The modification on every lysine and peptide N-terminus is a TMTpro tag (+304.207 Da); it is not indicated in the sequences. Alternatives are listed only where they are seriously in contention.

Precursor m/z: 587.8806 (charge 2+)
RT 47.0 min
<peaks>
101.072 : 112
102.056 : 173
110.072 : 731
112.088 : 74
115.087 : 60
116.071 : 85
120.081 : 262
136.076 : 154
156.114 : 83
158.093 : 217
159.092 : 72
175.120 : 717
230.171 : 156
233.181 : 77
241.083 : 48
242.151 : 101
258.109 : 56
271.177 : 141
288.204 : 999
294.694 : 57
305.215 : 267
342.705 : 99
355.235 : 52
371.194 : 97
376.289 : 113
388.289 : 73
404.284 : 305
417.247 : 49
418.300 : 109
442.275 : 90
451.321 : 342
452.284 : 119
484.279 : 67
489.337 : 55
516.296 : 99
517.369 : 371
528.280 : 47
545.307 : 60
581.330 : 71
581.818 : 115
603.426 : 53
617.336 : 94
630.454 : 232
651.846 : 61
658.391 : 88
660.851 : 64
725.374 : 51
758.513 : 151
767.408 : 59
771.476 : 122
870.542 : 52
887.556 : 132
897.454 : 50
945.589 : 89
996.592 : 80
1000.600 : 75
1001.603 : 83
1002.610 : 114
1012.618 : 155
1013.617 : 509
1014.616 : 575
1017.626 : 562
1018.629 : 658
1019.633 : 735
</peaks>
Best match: VILQELR - almost certain, 99%
PTMs: only the fixed ones
Molecular formula: C47[13C]7H96N12[15N]2O14
Monoisotopic mass: 1173.7406 Da
Precursor mass error: +5.1 ppm
Matched intensity: 39%
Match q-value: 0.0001
Observed mass: 1173.747 Da
Order taken from the database: none
Peak assignments:
<peaks>
101.072 : 112 (imm Q)
102.056 : 173 (imm E)
110.072 : 731 (none)
112.088 : 74 (imm R-17)
115.087 : 60 (none)
116.071 : 85 (none)
120.081 : 262 (none)
136.076 : 154 (none)
156.114 : 83 (none)
158.093 : 217 (y1-17)
159.092 : 72 (none)
175.120 : 717 (y1)
230.171 : 156 (none)
233.181 : 77 (none)
241.083 : 48 (none)
242.151 : 101 (none)
258.109 : 56 (none)
271.177 : 141 (y2-17)
288.204 : 999 (y2)
294.694 : 57 (none)
305.215 : 267 (intact tag)
342.705 : 99 (none)
355.235 : 52 (internal ILQ)
371.194 : 97 (internal LQE)
376.289 : 113 (a1)
388.289 : 73 (none)
404.284 : 305 (b1)
417.247 : 49 (y3)
418.300 : 109 (none)
442.275 : 90 (none)
451.321 : 342 (none)
452.284 : 119 (none)
484.279 : 67 (internal ILQE)
489.337 : 55 (none)
516.296 : 99 (none)
517.369 : 371 (b2)
528.280 : 47 (y4-17)
545.307 : 60 (y4)
581.330 : 71 (none)
581.818 : 115 (none)
603.426 : 53 (none)
617.336 : 94 (none)
630.454 : 232 (b3)
651.846 : 61 (none)
658.391 : 88 (y5)
660.851 : 64 (none)
725.374 : 51 (none)
758.513 : 151 (b4)
767.408 : 59 (none)
771.476 : 122 (y6)
870.542 : 52 (none)
887.556 : 132 (b5)
897.454 : 50 (none)
945.589 : 89 (none)
996.592 : 80 (none)
1000.600 : 75 (none)
1001.603 : 83 (none)
1002.610 : 114 (none)
1012.618 : 155 (none)
1013.617 : 509 (none)
1014.616 : 575 (none)
1017.626 : 562 (none)
1018.629 : 658 (none)
1019.633 : 735 (none)
</peaks>

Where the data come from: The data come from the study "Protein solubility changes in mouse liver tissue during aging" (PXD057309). Source organism: Mus musculus. Conditions of this sample: run type: fraction series; material: liver; fraction: 48. Digestion enzyme: trypsin. Measured on Orbitrap Exploris 480 (HCD).